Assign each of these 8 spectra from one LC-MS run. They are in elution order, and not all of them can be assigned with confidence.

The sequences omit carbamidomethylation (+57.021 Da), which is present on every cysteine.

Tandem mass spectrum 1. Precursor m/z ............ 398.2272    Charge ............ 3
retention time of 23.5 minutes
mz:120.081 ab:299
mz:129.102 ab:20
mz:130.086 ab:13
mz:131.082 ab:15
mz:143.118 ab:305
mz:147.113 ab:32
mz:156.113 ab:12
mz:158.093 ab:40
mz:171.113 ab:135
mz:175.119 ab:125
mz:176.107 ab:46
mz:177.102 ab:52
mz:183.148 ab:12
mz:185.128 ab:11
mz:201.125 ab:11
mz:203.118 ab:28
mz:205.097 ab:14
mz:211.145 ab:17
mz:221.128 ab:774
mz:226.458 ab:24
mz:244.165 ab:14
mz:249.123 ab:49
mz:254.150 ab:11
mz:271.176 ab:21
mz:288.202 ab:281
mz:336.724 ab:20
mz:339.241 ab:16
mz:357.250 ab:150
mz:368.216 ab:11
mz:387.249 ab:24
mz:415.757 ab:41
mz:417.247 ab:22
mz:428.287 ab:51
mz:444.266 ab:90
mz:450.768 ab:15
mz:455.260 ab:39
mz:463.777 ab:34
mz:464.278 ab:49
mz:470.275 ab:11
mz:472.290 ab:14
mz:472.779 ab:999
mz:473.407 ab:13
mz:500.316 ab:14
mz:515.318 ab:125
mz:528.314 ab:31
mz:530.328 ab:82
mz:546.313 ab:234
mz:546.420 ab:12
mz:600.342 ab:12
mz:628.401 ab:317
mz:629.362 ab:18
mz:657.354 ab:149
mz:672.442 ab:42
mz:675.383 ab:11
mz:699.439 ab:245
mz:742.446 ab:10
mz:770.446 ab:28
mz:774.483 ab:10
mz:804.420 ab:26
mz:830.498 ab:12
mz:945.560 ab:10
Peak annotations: 147.113 (y1) | 672.442 (y5) | 336.724 (y5++) | 387.249 (y6++) | 830.498 (y7) | 415.757 (y7++) | 444.266 (y8++) | 472.779 (y9++) | 546.313 (y10++) | 249.123 (b2) | 804.420 (b8) | 129.102 (y1-H2O) | 130.086 (y1-NH3) | 463.777 (y9-H2O++) | 221.128 (a2) | 177.102 (internal-FG-CO) | 205.097 (internal-FG) | 120.081 (immonium F) | 143.118 (immonium K(ac))
Top hit: TFGGGTK[+42.0106]LEIK (confidence 0.45) or TFGGGTKLEIK[+42.0106] (confidence 0.35) or anything else (confidence 0.20)

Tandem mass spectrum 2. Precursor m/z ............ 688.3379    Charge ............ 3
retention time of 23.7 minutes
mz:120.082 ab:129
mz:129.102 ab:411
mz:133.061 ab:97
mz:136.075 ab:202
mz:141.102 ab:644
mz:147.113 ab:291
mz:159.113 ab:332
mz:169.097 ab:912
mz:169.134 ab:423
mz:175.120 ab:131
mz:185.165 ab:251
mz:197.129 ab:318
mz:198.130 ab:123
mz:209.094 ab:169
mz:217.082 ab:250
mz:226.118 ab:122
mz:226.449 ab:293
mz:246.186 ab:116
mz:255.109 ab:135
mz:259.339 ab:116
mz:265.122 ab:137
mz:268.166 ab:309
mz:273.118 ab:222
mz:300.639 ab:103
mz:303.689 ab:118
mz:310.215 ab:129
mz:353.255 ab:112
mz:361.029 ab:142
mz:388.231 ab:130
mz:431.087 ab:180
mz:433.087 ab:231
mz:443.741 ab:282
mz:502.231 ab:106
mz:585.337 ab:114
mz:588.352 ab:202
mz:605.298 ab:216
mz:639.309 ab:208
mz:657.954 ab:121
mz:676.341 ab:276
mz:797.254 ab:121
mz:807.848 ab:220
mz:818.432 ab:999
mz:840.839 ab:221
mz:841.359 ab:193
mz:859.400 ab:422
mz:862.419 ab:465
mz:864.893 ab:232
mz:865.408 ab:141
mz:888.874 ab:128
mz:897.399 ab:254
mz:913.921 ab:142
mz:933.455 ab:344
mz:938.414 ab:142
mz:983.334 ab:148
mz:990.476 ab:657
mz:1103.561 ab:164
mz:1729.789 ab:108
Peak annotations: -
Top hit: unknown

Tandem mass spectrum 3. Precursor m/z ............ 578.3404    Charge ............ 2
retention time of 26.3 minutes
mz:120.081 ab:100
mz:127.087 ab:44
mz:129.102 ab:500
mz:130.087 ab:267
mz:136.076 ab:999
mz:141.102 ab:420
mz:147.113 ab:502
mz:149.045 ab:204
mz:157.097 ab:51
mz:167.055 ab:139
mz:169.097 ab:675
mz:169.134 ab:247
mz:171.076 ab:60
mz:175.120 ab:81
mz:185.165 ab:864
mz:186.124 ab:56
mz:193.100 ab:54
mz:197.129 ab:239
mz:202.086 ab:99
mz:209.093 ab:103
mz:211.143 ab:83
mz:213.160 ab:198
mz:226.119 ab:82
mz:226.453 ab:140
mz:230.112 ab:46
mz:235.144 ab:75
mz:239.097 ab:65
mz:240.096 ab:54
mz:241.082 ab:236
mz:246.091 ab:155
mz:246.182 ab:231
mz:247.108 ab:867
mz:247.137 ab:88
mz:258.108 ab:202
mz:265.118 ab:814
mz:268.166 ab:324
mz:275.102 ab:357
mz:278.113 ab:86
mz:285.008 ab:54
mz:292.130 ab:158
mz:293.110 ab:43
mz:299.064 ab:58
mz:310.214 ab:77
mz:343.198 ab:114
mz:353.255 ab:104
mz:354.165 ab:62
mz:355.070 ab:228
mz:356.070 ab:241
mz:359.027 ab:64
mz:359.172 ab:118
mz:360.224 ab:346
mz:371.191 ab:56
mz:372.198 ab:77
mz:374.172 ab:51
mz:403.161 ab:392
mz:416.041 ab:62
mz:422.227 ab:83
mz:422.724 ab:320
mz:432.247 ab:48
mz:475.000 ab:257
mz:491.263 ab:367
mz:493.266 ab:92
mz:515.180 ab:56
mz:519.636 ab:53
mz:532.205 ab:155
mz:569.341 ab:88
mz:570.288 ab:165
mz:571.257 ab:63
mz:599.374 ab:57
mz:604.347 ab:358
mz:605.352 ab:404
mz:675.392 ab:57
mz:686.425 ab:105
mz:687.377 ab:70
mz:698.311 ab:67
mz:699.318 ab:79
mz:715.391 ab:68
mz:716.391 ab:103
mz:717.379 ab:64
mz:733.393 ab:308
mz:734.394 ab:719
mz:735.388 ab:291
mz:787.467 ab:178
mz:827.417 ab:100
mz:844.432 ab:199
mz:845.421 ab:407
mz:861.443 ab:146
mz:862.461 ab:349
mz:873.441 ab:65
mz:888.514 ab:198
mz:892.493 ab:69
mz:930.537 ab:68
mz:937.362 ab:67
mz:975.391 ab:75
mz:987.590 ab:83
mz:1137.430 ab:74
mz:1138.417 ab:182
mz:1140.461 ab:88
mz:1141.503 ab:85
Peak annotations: 147.113 (y1) | 686.425 (y7) | 787.467 (y8) | 888.514 (y9) | 987.590 (y10) | 169.097 (b2) | 268.166 (b3) | 129.102 (y1-H2O) | 130.087 (y1-NH3) | 141.102 (a2) | 569.341 (p-H2O++)
Top hit: APVTTGGLAQIK (confidence 0.75) or anything else (confidence 0.25)

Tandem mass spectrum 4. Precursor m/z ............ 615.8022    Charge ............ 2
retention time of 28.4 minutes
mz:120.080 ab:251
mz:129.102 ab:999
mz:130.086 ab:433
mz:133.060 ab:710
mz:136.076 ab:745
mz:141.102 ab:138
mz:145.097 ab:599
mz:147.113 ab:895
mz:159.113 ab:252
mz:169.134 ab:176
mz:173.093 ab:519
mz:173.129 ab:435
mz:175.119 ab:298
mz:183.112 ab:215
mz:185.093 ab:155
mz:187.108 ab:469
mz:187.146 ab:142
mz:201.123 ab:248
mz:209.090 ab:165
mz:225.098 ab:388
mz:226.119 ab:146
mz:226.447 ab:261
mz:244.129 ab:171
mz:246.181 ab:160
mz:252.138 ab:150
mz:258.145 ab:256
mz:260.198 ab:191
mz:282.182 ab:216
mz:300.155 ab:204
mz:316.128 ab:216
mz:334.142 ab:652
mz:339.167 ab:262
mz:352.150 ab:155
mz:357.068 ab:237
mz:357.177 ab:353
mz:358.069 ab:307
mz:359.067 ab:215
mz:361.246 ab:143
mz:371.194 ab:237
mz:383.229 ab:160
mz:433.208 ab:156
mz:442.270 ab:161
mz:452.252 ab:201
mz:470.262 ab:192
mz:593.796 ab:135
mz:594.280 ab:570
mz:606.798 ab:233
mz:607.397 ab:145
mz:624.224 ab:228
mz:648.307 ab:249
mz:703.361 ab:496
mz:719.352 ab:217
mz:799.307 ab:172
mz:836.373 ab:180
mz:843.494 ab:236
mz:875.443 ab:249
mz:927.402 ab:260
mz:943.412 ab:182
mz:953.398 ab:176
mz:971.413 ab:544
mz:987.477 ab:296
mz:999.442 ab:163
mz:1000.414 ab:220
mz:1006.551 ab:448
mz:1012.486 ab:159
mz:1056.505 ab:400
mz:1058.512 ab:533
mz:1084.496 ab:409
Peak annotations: -
Top hit: not identified

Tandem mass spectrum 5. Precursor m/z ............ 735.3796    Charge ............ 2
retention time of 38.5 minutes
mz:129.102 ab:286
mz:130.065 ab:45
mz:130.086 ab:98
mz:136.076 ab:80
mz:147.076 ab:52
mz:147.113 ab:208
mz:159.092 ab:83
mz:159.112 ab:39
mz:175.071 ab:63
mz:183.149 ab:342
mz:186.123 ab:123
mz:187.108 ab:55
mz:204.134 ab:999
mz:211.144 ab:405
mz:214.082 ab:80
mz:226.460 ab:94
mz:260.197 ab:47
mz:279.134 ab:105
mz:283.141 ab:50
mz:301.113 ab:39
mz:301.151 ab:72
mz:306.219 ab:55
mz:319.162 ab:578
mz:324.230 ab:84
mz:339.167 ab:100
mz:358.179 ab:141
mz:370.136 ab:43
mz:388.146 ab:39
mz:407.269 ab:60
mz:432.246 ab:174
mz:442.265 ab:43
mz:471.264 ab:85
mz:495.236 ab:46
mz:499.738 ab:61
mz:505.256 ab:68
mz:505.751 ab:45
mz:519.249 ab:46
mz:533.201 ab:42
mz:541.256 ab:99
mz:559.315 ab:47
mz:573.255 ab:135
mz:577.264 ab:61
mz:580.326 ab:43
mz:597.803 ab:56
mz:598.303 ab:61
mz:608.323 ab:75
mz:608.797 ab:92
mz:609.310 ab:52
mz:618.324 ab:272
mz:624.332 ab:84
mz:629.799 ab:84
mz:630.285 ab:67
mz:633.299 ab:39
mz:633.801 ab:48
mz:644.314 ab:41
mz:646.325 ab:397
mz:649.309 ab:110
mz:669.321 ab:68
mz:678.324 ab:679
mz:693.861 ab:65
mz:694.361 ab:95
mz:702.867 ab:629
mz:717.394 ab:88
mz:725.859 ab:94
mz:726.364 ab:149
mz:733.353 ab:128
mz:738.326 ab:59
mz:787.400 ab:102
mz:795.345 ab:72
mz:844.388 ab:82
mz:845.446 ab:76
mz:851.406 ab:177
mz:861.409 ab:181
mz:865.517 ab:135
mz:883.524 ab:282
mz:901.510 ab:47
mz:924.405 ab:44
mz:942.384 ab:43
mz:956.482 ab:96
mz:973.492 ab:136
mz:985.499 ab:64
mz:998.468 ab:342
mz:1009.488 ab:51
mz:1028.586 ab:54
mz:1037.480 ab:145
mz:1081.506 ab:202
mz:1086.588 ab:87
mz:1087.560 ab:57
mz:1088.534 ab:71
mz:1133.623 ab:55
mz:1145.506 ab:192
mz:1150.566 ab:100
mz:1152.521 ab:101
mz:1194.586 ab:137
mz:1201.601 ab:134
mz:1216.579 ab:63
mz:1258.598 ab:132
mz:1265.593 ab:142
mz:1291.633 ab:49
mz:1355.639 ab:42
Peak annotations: -
Top hit: unknown

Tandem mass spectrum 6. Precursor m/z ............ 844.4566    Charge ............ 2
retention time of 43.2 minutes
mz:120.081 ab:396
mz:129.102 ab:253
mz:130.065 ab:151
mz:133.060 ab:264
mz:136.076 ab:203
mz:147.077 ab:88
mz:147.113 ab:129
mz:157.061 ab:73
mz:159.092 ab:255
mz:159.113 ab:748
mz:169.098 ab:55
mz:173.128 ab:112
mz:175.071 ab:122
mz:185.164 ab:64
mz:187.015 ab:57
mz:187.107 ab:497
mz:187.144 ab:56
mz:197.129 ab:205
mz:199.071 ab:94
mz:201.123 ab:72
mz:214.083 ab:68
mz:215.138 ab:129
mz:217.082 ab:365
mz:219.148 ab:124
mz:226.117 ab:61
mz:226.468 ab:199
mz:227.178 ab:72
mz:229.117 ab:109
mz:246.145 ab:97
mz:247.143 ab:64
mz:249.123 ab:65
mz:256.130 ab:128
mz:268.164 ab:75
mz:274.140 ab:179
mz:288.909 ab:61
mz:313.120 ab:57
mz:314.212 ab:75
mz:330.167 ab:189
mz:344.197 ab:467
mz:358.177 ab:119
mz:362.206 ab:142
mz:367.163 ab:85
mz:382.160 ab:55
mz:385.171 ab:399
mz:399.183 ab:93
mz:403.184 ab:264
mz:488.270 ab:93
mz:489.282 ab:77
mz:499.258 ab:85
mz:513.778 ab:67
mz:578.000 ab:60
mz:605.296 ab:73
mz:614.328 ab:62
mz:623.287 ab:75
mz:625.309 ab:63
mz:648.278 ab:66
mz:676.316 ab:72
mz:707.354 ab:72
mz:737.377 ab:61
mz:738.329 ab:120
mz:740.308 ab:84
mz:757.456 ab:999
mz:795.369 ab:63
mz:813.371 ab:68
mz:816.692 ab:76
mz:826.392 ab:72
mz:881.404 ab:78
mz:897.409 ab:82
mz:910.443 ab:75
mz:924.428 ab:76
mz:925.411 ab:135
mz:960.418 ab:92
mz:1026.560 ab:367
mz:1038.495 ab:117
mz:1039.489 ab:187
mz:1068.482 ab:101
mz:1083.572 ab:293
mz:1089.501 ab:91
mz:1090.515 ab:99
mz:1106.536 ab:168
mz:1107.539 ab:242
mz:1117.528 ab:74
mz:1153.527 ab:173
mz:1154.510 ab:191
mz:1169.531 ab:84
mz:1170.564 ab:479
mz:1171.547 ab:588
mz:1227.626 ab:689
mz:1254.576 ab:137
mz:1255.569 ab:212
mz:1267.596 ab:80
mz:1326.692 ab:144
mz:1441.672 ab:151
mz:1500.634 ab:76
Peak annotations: 757.456 (y7) | 1026.560 (y10) | 513.778 (y10++) | 1083.572 (y11) | 1227.626 (y13) | 1326.692 (y14) | 737.377 (y15++) | 215.138 (b2) | 362.206 (b3) | 197.129 (b2-H2O) | 344.197 (b3-H2O) | 187.144 (a2) | 268.164 (internal-PGL) | 120.081 (immonium F)
Top hit: ITFVGSGPGDPGLLTTR (confidence 0.85) or anything else (confidence 0.15)
Calculated mass: 1686.8941 Da

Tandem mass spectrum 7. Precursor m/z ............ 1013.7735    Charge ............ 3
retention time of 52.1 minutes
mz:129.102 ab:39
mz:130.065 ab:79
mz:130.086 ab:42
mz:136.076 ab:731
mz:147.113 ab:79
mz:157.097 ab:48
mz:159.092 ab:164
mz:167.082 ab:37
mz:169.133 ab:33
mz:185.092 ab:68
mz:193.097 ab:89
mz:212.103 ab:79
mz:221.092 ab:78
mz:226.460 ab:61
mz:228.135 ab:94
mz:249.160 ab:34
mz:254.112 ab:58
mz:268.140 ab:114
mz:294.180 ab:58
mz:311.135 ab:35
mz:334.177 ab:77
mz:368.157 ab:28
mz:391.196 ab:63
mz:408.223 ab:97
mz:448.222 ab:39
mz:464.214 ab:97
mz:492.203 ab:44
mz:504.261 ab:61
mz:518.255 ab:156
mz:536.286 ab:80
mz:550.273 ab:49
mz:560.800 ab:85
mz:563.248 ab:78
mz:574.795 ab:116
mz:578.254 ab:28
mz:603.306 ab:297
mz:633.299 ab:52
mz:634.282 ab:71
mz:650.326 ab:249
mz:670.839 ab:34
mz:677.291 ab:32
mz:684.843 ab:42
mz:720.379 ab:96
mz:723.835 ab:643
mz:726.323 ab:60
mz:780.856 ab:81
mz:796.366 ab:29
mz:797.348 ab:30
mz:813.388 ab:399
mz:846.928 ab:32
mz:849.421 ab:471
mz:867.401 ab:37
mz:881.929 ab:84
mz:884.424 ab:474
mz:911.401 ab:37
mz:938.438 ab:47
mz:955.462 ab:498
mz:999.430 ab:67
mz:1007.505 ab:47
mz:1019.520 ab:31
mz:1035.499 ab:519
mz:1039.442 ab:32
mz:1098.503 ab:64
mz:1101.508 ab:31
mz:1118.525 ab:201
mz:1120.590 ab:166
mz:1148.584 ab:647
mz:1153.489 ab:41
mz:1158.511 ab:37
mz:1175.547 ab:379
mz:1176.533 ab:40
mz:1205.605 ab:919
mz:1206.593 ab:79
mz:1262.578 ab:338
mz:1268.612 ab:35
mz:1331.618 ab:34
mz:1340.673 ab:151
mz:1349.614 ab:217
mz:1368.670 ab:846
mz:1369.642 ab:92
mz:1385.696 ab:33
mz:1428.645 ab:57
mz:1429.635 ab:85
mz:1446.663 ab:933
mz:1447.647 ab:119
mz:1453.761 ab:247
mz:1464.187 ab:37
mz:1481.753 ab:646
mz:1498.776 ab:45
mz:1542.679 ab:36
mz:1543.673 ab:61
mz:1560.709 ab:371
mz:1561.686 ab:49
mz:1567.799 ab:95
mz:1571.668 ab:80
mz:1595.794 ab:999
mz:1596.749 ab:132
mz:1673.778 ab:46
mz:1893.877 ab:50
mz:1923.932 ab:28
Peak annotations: -
Top hit: unassigned

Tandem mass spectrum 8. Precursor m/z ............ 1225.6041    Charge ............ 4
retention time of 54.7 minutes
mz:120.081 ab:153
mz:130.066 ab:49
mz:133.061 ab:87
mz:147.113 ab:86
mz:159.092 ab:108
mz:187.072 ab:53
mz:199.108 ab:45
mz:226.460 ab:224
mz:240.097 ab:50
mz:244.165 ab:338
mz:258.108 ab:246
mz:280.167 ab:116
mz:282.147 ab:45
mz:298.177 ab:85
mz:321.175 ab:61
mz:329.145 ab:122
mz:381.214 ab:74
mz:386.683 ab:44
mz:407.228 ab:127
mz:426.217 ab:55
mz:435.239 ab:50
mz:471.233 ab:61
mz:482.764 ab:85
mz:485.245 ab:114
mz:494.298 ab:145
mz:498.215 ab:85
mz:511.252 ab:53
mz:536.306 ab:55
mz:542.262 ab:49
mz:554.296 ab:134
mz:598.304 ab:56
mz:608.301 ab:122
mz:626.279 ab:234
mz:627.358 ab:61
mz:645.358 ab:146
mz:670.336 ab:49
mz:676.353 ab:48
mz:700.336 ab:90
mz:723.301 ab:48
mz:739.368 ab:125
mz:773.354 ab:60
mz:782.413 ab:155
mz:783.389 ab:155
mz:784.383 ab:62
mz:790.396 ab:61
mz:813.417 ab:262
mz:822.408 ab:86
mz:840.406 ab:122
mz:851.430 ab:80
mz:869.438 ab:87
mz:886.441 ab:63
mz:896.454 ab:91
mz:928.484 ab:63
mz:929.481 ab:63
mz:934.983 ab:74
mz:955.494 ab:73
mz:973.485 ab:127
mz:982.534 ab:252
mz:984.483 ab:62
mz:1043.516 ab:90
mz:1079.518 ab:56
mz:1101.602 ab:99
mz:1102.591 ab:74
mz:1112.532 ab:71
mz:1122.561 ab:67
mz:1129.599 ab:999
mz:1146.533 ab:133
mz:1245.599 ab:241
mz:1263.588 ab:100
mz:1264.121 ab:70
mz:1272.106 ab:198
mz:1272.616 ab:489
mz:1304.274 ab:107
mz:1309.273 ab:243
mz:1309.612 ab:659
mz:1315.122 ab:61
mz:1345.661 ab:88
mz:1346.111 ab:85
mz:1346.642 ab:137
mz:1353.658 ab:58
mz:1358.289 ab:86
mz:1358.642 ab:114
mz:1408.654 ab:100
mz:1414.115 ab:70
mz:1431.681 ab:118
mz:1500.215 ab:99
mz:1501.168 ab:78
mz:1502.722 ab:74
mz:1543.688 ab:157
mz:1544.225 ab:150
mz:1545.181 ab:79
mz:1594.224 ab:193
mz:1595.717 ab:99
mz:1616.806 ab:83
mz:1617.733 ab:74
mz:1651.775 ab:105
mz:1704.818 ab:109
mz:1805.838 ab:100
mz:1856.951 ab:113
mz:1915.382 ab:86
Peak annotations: -
Top hit: not identified

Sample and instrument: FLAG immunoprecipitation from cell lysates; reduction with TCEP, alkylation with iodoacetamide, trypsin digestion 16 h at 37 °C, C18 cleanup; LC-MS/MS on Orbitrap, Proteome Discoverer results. Recorded for this sample: organism: Mycobacterium smegmatis; material: cell lysate immunoprecipitate; treatment: anti-FLAG pull-down; time: 12 h growth. Proteins were digested with trypsin. Recorded with HCD fragmentation (instrument: orbitrap).